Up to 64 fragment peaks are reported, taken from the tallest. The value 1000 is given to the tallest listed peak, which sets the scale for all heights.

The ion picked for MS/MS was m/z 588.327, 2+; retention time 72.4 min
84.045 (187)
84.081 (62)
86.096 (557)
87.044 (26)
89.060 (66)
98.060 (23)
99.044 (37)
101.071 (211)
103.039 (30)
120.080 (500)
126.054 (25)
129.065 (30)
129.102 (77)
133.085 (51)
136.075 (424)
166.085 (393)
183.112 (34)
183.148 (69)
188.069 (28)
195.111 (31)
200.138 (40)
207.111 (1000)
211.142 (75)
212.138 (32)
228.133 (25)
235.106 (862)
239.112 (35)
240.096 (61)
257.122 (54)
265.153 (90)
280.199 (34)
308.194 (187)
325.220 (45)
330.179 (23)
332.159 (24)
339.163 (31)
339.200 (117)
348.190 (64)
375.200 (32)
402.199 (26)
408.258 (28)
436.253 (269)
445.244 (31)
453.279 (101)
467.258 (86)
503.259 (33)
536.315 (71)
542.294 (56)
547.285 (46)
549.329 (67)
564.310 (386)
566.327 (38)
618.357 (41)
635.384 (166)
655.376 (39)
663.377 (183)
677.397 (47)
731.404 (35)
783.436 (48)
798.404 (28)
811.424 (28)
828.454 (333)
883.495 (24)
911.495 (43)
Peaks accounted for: 166.085 y1 +F, 265.153 y2 +V, 731.404 y6, 828.454 y7 +P, 235.106 b2 +AY, 348.190 b3 +L, 445.244 b4 +P, 542.294 b5 +P, 655.376 b6 +L, 783.436 b7 +Q, 911.495 b8 +Q, 375.200 y3-H2O, 503.259 y4-H2O, 811.424 y7-NH3, 330.179 b3-H2O, 207.111 a2, 883.495 a8, 183.148 int. LP-CO, 195.111 int. PP, 200.138 int. QV-CO, 211.142 int. LP, 228.133 int. QV, 257.122 int. QQ, 308.194 int. LPP, 339.200 int. PLQ, 436.253 int. PPLQ, 467.258 int. PLQQ, 564.310 int. PPLQQ, 566.327 int. PLQQV, 663.377 int. PPLQQV, 84.045 imm(Q-NH3), 86.096 imm(L/I), 101.071 imm(Q), 120.080 imm(F), 136.075 imm(Y)
Leading candidate: AYLPPLQQVF (0.99)
PTMs: none
Cleavages seen: 8 of 9
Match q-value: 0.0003
Measured neutral mass: 1174.639 Da
Order taken from the database: A1-Y2

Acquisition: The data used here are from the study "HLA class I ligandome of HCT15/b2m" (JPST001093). The sample originates from Homo sapiens. No protease digestion was performed before the peptides were measured. Measured on Q Exactive.